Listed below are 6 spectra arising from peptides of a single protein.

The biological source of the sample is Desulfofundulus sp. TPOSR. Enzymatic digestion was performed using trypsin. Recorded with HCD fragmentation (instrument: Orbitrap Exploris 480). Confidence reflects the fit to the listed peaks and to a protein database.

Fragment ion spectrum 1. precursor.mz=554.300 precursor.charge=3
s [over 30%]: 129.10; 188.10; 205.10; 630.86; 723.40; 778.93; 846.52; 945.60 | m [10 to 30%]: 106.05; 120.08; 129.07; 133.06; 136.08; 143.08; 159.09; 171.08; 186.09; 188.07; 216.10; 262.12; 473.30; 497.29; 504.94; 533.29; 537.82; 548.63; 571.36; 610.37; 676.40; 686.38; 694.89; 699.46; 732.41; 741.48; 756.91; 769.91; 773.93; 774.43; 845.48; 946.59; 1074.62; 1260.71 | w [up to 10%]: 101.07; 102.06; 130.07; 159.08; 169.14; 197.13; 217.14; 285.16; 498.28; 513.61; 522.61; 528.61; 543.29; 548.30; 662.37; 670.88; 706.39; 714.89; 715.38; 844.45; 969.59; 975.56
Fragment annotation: 106.05 -> y1 +S, 571.36 -> y5, 699.46 -> y6 +K, 846.52 -> y7 +F, 945.60 -> y8 +V, 473.30 -> y8++, 1074.62 -> y9 +E, 537.82 -> y9++, 1260.71 -> y10 +W, 630.86 -> y10++, 694.89 -> y11++ +Q, 723.40 -> y12++ +G, 773.93 -> y13++ +T, 216.10 -> b2 +NT, 686.38 -> y11-NH3++, 714.89 -> y12-NH3++, 769.91 -> b13-NH3++, 188.10 -> a2, 548.30 -> prec-H2O+++, 548.63 -> prec-NH3+++, 159.08 -> TG internal, 169.14 -> PV-CO internal, 186.09 -> GQ internal, 197.13 -> PV internal, 101.07 -> Imm-Q, 102.06 -> Imm-E, 120.08 -> Imm-F, 159.09 -> Imm-W, 774.43 -> y13++ iso1
Sequences that fit:
#1 NTGQWEVFKRPVIS - 0.99

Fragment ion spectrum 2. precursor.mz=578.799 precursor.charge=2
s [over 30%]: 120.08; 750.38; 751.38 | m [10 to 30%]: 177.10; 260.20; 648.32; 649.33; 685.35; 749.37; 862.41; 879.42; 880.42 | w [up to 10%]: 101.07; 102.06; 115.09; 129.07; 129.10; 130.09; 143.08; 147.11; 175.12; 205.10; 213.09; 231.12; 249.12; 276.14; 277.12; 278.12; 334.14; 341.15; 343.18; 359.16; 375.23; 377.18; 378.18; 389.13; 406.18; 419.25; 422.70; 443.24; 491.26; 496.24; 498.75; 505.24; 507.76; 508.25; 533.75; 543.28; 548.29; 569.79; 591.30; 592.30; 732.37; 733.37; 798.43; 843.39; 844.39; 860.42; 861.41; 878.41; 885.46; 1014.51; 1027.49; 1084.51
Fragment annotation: 175.12 -> y1 +R, 419.25 -> y3 +LM, 548.29 -> y4 +E, 685.35 -> y5 +H, 343.18 -> y5++, 798.43 -> y6 +L, 885.46 -> y7 +S, 443.24 -> y7++, 1014.51 -> y8 +E, 507.76 -> y8++, 543.28 -> y9++ +A, 143.08 -> b2 +AA, 359.16 -> b4 +ES, 498.75 -> y8-H2O++, 341.15 -> b4-H2O, 591.30 -> b6-H2O, 115.09 -> a2, 569.79 -> prec-H2O++, 102.06 -> Imm-E
Sequences that fit:
#1 AAESLHELMR - 0.99

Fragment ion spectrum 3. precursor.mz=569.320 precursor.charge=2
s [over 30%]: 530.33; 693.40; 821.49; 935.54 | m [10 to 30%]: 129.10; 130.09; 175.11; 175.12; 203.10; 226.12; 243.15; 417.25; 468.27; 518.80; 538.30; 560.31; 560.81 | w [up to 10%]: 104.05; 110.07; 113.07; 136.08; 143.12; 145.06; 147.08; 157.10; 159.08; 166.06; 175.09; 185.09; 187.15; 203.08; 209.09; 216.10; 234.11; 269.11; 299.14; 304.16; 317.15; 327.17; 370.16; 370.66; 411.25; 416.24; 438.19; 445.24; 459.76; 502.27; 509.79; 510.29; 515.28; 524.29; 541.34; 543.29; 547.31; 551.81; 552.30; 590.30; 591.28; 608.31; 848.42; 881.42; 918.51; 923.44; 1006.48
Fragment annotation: 175.12 -> y1 +R, 304.16 -> y2 +E, 417.25 -> y3 +L, 530.33 -> y4 +L, 693.40 -> y5 +Y, 821.49 -> y6 +K, 411.25 -> y6++, 935.54 -> y7 +N, 468.27 -> y7++, 518.80 -> y8++ +T, 203.10 -> b2 +TT, 317.15 -> b3 +N, 445.24 -> b4 +K, 608.31 -> b5 +Y, 918.51 -> y7-NH3, 459.76 -> y7-NH3++, 509.79 -> y8-H2O++, 510.29 -> y8-NH3++, 185.09 -> b2-H2O, 299.14 -> b3-H2O, 590.30 -> b5-H2O, 591.28 -> b5-NH3, 175.11 -> a2, 560.31 -> prec-H2O++, 560.81 -> prec-NH3++, 216.10 -> TN internal, 243.15 -> NK internal, 136.08 -> Imm-Y
Sequences that fit:
#1 TTNKYLLER - 0.99

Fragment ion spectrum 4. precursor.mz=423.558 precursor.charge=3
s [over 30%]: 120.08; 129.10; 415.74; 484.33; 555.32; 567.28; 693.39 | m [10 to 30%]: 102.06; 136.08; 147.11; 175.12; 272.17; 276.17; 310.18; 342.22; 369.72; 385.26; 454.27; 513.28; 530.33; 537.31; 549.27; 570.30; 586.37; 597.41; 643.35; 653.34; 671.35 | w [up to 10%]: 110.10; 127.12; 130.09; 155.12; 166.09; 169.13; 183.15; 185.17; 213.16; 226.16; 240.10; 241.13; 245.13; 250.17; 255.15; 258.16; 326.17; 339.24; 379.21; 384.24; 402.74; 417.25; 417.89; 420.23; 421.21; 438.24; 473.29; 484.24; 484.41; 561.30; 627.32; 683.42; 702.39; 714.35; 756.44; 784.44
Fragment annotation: 147.11 -> y1 +K, 310.18 -> y2 +Y, 438.24 -> y3 +Q, 567.28 -> y4 +E, 714.35 -> y5 +F, 226.16 -> b2 +KP, 339.24 -> b3 +L, 454.27 -> b4 +D, 555.32 -> b5 +T, 702.39 -> b6 +F, 129.10 -> y1-H2O, 130.09 -> y1-NH3, 420.23 -> y3-H2O, 421.21 -> y3-NH3, 549.27 -> y4-H2O, 537.31 -> b5-H2O, 417.89 -> prec-NH3+++, 326.17 -> PLD internal, 102.06 -> Imm-E, 120.08 -> Imm-F, 136.08 -> Imm-Y
Sequences that fit:
#1 KPLDTFEQYK - 0.99

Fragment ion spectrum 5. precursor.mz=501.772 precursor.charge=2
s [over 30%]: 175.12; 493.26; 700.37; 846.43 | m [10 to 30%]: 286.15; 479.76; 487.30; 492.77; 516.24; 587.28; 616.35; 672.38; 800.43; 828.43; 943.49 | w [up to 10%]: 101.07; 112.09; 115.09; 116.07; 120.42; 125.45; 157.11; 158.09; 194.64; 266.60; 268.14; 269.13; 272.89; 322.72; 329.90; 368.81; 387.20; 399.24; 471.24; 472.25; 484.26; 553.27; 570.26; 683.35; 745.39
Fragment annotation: 175.12 -> y1 +R, 487.30 -> y4 +AIQ, 616.35 -> y5 +E, 745.39 -> y6 +E, 846.43 -> y7 +T, 387.20 -> b3 +RTE, 516.24 -> b4 +E, 587.28 -> b5 +A, 700.37 -> b6 +I, 828.43 -> b7 +Q, 157.11 -> y1-H2O, 158.09 -> y1-NH3, 286.15 -> y2-NH3, 399.24 -> y3-NH3, 570.26 -> b5-NH3, 683.35 -> b6-NH3, 672.38 -> a6, 800.43 -> a7, 492.77 -> prec-H2O++, 493.26 -> prec-NH3++, 101.07 -> Imm-Q, 112.09 -> Imm-R-NH3
Sequences that fit:
#1 RTEEAIQR - 0.99

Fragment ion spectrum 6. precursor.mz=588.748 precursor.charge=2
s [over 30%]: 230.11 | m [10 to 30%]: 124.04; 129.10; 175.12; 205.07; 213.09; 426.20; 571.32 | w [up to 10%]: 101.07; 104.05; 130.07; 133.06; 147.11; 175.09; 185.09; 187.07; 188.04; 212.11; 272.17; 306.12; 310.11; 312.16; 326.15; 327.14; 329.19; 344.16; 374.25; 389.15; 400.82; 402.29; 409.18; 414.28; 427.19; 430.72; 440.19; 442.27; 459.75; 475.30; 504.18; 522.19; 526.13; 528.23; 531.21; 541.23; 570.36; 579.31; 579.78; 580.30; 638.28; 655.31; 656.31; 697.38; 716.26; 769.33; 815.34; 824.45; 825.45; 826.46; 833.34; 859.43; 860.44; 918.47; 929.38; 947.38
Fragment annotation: 133.06 -> y1 +N, 230.11 -> y2 +P, 344.16 -> y3 +N, 655.31 -> y6 +PDV, 205.07 -> b2 +GM[+15.9949], 306.12 -> b3 +T, 522.19 -> b5 +TD, 833.34 -> b8 +PDV, 947.38 -> b9 +N, 212.11 -> y2-H2O, 213.09 -> y2-NH3, 326.15 -> y3-H2O, 327.14 -> y3-NH3, 426.20 -> y4-NH3, 541.23 -> y5-NH3, 638.28 -> y6-NH3, 389.15 -> b4-H2O, 504.18 -> b5-H2O, 716.26 -> b7-H2O, 815.34 -> b8-H2O, 929.38 -> b9-H2O, 312.16 -> PDV internal, 104.05 -> Imm-M
Sequences that fit:
#1 GM[+15.9949]TTDPDVNPN - 0.99

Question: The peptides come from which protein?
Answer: Adenylylsulfate reductase subunit A (SAMN02745219_03058, A0A1M6L506, Desulfofundulus thermosubterraneus).

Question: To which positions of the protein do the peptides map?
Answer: RTEEAIQR (320-327), KPLDTFEQYK (477-486), GMTTDPDVNPN (487-497), TTNKYLLER (524-532), AAESLHELMR (548-557), NTGQWEVFKRPVIS (611-624).

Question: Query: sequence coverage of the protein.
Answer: 10% of the sequence (62 out of 627 residues).